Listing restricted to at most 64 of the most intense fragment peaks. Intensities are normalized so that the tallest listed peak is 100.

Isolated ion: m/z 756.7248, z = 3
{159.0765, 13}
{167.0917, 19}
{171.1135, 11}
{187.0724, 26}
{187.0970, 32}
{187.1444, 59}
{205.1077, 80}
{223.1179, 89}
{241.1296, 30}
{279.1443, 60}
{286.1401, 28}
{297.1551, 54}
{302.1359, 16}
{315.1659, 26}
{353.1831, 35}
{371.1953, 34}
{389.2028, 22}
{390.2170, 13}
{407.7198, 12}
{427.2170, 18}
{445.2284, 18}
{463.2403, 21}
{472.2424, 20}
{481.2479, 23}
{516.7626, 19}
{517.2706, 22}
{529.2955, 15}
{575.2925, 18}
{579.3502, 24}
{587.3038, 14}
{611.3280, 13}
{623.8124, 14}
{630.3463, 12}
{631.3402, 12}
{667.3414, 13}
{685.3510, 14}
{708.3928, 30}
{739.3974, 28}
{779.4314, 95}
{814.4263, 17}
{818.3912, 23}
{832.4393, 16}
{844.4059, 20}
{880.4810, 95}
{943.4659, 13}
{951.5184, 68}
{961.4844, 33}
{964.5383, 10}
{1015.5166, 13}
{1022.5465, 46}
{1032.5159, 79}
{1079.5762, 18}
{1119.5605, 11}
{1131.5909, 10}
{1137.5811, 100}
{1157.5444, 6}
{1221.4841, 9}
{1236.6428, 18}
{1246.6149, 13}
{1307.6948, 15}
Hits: {"TLKGETTTEAVDAATAEK[+58.0055]VFK": "65%", "TLKGETTTEAVDAATAEKVFK[+58.0055]": "5%"}
Measured neutral mass: 2267.153 Da
Fragment ions for the leading candidate:
159.0765	GE-CO internal
171.1135	AV internal
187.0724	GE internal
187.1444	a2
286.1401	AVD internal
297.1551	KGE-H2O internal
302.1359	TEA internal
315.1659	KGE internal
390.2170	y6^2+
407.7198	b8-H2O^2+
472.2424	b9-H2O^2+
481.2479	b9^2+
516.7626	b10^2+
529.2955	b5
579.3502	y4
623.8124	b12^2+
630.3463	b6
685.3510	y19^3+
708.3928	y5
779.4314	y6
814.4263	b8-H2O
832.4393	b8
880.4810	y7
943.4659	b9-H2O
951.5184	y8
961.4844	b9
1022.5465	y9
1032.5159	b10
1119.5605	y10-H2O
1131.5909	b11
1137.5811	y10
1236.6428	y11
1246.6149	b12
1307.6948	y12

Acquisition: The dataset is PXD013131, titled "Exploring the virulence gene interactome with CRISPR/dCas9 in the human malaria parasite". Sample from Plasmodium falciparum 3D7. Formaldehyde cross-linked ring-stage parasites, nuclear chromatin sonicated, anti-HA immunoprecipitation of dCas9-3HA, on-bead trypsin/LysC digestion, C18 StageTip desalting; nanoLC-MS/MS data-dependent label-free on Q Exactive HF-X. Sample details: strain: 3D7. Proteins were proteolysed with trypsin. Setup: Q Exactive HF-X, HCD.